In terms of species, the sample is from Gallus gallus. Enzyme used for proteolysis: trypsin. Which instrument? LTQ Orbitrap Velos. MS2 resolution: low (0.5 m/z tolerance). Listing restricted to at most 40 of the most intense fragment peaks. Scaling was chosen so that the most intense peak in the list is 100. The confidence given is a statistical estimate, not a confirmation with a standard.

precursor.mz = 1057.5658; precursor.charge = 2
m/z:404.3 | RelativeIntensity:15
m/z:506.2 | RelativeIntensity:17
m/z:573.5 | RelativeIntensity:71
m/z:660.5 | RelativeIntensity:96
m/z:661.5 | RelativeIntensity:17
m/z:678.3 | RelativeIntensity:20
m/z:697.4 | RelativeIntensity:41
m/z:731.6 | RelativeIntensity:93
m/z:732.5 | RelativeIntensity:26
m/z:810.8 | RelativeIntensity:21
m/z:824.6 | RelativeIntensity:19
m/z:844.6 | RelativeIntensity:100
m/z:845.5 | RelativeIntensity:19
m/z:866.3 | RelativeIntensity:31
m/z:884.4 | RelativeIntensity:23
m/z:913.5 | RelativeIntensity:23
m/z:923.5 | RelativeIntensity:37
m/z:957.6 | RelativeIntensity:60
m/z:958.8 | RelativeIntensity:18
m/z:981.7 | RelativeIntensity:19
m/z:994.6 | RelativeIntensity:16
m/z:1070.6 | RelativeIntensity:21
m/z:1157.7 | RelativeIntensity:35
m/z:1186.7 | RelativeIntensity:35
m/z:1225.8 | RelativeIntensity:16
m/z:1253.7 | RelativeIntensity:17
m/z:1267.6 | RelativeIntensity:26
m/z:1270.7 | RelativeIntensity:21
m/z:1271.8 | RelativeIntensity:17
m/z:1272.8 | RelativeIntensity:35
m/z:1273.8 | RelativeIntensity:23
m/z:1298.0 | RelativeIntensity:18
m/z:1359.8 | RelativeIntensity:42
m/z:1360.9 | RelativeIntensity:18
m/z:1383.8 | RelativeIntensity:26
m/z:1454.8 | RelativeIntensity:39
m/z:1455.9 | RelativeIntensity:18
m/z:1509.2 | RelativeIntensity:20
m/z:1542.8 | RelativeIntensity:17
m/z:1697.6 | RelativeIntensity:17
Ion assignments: 573.5 [y5], 660.5 [y6], 731.6 [y7], 844.6 [y8], 957.6 [y9], 1070.6 [y10], 1272.8 [y12], 1359.8 [y13], 1157.7 [b10], 1270.7 [b11], 1383.8 [b12], 1454.8 [b13], 824.6 [b7-H2O], 1253.7 [b11-NH3], 661.5 [y6 M+1], 732.5 [y7 M+1], 845.5 [y8 M+1], 958.8 [y9 M+1], 1271.8 [b11 M+1], 1273.8 [y12 M+1], 1360.9 [y13 M+1], 1455.9 [b13 M+1]
Candidate sequences:
- LYAPFYSSDIIIASPLGMR | 0.90
Modifications: none
Error: +11.9 ppm
Intensity explained: 67%
Bond coverage: 8 of 18
Precursor neutral mass: 2113.117 Da
Stretches of unproven order: L1-Y6, S8-D9, P15-R19